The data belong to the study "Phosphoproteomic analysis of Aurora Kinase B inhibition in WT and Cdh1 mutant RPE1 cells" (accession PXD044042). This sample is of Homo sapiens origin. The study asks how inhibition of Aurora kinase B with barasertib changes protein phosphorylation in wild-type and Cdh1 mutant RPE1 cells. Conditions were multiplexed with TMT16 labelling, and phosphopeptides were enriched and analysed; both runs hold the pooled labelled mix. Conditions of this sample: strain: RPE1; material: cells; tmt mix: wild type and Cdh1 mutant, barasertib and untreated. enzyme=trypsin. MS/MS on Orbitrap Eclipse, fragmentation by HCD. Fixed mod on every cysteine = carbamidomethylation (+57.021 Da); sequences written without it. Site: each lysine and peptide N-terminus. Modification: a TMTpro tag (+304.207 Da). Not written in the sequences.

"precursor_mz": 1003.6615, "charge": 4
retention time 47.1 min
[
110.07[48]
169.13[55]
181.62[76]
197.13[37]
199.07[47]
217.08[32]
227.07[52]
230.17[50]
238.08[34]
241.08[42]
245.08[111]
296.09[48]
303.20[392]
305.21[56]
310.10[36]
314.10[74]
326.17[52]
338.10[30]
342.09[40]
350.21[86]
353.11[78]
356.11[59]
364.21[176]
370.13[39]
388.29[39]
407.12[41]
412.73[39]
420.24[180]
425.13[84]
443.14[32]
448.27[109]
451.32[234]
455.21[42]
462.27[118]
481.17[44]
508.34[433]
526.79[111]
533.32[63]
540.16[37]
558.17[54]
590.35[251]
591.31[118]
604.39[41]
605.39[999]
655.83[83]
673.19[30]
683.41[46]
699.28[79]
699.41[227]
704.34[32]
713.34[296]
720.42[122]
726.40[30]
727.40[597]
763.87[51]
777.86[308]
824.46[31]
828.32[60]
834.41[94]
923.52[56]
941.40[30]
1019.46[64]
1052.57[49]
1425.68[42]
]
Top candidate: DLGHPVEEEDELES[Phospho]GDQEDEDDES[Phospho]EDPGK - 0.99
Molecular formula: C145[13C]14H243N35[15N]4O77P2
Calculated mass: 4010.6124 Da
Matched intensity: 79%
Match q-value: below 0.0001
Taxon: Homo sapiens
Precursor neutral mass: 4010.617 Da
Annotated peaks: 110.07 H immonium; 169.13 int. PV-28; 197.13 int. PV; 217.08 int. ED-28; 227.07 int. ED-18; 245.08 int. ED; 303.20 y3^2; 305.21 cleaved tag; 326.17 int. PVE; 364.21 b4^2; 412.73 b5^2; 420.24 b1; 451.32 y1; 455.21 int. PVEE; 462.27 b6^2; 508.34 y2; 526.79 b7^2; 533.32 b2; 590.35 b3; 591.31 b8^2; 605.39 y3; 655.83 b9^2; 699.28 int. PVEEED; 699.41 a4; 704.34 b10-18^2; 713.34 b10^2; 720.42 y4; 727.40 b4; 777.86 b11^2; 824.46 b5; 834.41 b12^2; 923.52 b6; 1019.46 b16-98^2; 1052.57 b7; 1425.68 b10